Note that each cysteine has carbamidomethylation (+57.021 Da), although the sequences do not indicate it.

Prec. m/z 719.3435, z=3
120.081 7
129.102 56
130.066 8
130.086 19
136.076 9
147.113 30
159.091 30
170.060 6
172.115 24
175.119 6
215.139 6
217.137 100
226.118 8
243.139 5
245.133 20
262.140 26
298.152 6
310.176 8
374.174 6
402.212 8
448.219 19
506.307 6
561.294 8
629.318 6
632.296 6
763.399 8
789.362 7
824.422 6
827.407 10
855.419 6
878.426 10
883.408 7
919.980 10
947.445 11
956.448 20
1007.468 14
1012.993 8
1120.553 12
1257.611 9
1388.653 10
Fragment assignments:
mz,ion
147.113,y1 +K
262.140,y2 +D
448.219,y3 +W
763.399,y6 +TTL
878.426,y7 +D
1007.468,y8 +E
1120.553,y9 +L
1257.611,y10 +H
1388.653,y11 +M
827.407,y13 2+ +HK
956.448,y15 2+ +EE
1012.993,y16 2+ +I
245.133,b2 +MI
374.174,b3 +E
129.102,y1-H2O
130.086,y1-NH3
883.408,y14-NH3 2+
947.445,y15-H2O 2+
789.362,b13-H2O 2+
217.137,a2
215.139,internal TL
159.091,Imm-W
Top hit: MIEEHKMHLEDTTLWDK (confident)
Mods: none | Formula: C94H146N24O30S2 | Calculated mass: 2155.0078 Da | Precursor error: +0.4 ppm | Explained intensity: 75% | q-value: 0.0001 | Protein match: ABC-type dipeptide/oligopeptide/nickel transport system, permease component (Ferpe_1460, H9UDD6) | Measured neutral mass: 2155.009 Da

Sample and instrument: Species: Fervidobacterium pennivorans DSM 9078. Recorded for this sample: strain: DSM 9078; genome: CP003260. Proteolysis was carried out with trypsin. The mass spectrometer used for acquisition was Orbitrap Exploris 480.